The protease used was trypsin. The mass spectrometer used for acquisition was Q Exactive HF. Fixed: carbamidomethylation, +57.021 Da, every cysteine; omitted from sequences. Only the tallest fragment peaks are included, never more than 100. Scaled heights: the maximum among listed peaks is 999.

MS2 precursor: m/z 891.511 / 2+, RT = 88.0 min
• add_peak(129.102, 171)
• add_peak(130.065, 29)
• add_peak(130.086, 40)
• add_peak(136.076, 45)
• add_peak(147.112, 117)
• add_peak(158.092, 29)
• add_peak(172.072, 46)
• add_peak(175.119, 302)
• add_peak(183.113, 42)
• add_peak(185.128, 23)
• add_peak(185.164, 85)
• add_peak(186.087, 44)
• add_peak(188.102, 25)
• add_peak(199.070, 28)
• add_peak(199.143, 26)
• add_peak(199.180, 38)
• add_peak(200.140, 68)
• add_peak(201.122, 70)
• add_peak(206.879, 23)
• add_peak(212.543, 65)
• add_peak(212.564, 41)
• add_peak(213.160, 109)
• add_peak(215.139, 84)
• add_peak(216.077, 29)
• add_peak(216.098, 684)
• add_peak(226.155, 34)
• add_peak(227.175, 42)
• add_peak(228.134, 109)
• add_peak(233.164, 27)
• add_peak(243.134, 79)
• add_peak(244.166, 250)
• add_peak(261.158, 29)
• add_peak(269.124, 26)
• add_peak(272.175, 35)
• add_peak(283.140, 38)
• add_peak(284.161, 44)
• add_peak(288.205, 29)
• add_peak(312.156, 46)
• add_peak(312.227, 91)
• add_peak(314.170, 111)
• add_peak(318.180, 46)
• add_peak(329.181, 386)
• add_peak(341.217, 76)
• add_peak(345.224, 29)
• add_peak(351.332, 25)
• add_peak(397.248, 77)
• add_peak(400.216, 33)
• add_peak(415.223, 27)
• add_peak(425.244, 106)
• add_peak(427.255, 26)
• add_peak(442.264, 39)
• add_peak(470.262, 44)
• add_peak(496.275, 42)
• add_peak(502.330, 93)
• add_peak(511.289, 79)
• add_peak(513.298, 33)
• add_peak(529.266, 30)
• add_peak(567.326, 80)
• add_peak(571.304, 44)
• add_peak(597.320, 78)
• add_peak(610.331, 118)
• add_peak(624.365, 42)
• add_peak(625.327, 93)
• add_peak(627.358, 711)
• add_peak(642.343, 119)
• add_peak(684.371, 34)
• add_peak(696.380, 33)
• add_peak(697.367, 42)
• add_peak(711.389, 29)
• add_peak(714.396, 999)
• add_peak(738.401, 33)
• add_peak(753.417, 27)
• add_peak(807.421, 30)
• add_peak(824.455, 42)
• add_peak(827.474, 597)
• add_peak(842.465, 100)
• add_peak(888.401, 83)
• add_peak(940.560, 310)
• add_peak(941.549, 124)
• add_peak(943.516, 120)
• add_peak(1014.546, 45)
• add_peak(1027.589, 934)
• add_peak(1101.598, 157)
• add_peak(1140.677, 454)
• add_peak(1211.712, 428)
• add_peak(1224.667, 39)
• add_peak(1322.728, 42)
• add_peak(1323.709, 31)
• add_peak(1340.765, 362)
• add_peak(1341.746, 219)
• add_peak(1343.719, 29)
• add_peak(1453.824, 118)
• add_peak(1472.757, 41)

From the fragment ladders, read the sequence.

The precursor ion (m/z 891.511, charge 2+) has a neutral mass of 1781.007 Da.

Start at 19.018 (water plus a proton) and follow the y series from the C-terminus:
y1 175.119: +156.101 = R
y2 288.205: +113.086 = L/I
y3 345.224: +57.019 = G
y? 627.358: +282.134 = residues left unassigned
y? 714.396: +87.038 = S
y? 827.474: +113.078 = L/I
y? 940.560: +113.086 = L/I
y? 1027.589: +87.029 = S
y? 1140.677: +113.088 = L/I
y? 1211.712: +71.035 = A
y? 1340.765: +129.053 = E
MH+ exceeds the last y ion by 441.25, corresponding to residues left unassigned

The b series goes from the N-terminus, and its starting value is a proton (1.007):
b2 216.098: +215.091 = possibly N + T, or Q + S
b3 329.181: +113.083 = L/I
b4 442.264: +113.083 = L/I
b5 571.304: +129.040 = E
b6 642.343: +71.039 = A
b8 842.465: +200.122 = possibly L/I + S, or T + V

Combined: [215.091 Da]LLEALSLLS[282.134 Da]GLR. These steps give only the mass of each gap. L is written for L/I.

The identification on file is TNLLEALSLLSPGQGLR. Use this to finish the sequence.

The gap of 215.091 is TN, calculated 215.091.
The gap of 282.134 is PGQ, calculated 282.133.
The peptide's calculated mass is 1781.005 Da.

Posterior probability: 99%
Assignments: y1-NH3+ at 158.092 | y1+ at 175.119 | internal LS-H2O at 183.113 | internal AL at 185.128 | internal GQ at 186.087 | a2+ at 188.102 | b2-NH3+ at 199.070 | internal LL-CO at 199.180 | internal NL-CO at 200.140 | internal LS at 201.122 | internal LE-CO at 215.139 | b2+ at 216.098 | internal LL at 227.175 | internal NL at 228.134 | internal LE at 243.134 | internal PGQ at 283.140 | y2+ at 288.205 | b3-NH3+ at 312.156 | internal LEA at 314.170 | b3+ at 329.181 | internal NLL at 341.217 | y3+ at 345.224 | b4-NH3+ at 425.244 | internal LLEA at 427.255 | b4+ at 442.264 | internal NLLE at 470.262 | b5+ at 571.304 | y6-NH3+ at 610.331 | b6-NH3+ at 625.327 | y6+ at 627.358 | b6+ at 642.343 | y7-H2O+ at 696.380 | y7-NH3+ at 697.367 | y7+ at 714.396 | b7-NH3+ at 738.401 | b8-H2O+ at 824.455 | y8+ at 827.474 | b8+ at 842.465 | y9+ at 940.560 | y10+ at 1027.589 | y11+ at 1140.677 | y12+ at 1211.712 | y13-H2O+ at 1322.728 | y13-NH3+ at 1323.709 | y13+ at 1340.765 | y14+ at 1453.824